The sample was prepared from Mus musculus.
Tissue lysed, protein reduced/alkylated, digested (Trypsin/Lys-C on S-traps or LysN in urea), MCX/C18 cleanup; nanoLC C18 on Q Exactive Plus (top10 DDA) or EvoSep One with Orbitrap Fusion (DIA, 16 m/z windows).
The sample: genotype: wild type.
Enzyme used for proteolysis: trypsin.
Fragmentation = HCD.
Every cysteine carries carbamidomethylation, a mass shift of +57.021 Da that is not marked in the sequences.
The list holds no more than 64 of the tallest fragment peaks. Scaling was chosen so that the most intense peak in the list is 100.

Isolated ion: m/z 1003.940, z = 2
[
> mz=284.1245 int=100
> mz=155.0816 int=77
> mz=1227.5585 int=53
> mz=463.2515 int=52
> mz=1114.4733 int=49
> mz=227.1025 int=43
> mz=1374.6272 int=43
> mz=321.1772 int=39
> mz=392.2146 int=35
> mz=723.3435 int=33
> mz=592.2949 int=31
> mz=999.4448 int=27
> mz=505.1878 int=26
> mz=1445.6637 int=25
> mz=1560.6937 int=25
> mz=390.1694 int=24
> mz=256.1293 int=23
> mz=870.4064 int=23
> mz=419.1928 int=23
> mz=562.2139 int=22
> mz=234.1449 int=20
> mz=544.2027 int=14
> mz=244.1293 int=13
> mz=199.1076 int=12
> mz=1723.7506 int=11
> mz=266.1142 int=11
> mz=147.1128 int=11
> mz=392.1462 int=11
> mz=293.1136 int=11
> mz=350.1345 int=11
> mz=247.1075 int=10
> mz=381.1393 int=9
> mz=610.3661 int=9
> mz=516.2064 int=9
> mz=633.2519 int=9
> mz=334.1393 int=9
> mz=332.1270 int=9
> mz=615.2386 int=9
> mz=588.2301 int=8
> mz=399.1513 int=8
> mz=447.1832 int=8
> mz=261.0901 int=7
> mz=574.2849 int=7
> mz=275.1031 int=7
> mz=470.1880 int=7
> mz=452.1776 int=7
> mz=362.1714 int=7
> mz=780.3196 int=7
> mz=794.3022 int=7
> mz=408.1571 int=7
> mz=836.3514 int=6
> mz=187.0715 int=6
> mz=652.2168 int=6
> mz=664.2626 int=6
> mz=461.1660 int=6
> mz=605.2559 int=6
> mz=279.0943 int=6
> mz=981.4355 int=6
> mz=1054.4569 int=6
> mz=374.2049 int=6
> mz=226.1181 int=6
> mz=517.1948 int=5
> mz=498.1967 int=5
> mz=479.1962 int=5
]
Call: GPEYDAFLDEFMEAASSK
ID confidence: 99%
Mods: none | Formula: C89H127N19O32S | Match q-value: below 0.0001 | Protein: NADP-dependent malic enzyme (Me1, P06801) | Position in protein: 218-235 | Precursor neutral mass: 2005.865 Da
Ion assignments:
- 147.1128: y1
- 234.1449: y2
- 321.1772: y3
- 392.2146: y4
- 463.2515: y5
- 592.2949: y6
- 870.4064: y8
- 999.4448: y9
- 1114.4733: y10
- 1227.5585: y11
- 1374.6272: y12
- 1445.6637: y13
- 1560.6937: y14
- 1723.7506: y15
- 155.0816: b2
- 284.1245: b3
- 447.1832: b4
- 562.2139: b5
- 633.2519: b6
- 780.3196: b7
- 374.2049: y4-H2O
- 574.2849: y6-H2O
- 981.4355: y9-H2O
- 266.1142: b3-H2O
- 544.2027: b5-H2O
- 615.2386: b6-H2O
- 256.1293: a3
- 419.1928: a4
- 605.2559: a6
- 187.0715: int. DA
- 199.1076: int. PE-CO
- 227.1025: int. PE
- 261.0901: int. ME
- 275.1031: int. EY-H2O
- 293.1136: int. EY
- 332.1270: int. MEA
- 334.1393: int. DAF
- 350.1345: int. YDA
- 390.1694: int. PEY
- 392.1462: int. DEF
- 408.1571: int. EFM
- 479.1962: int. FMEA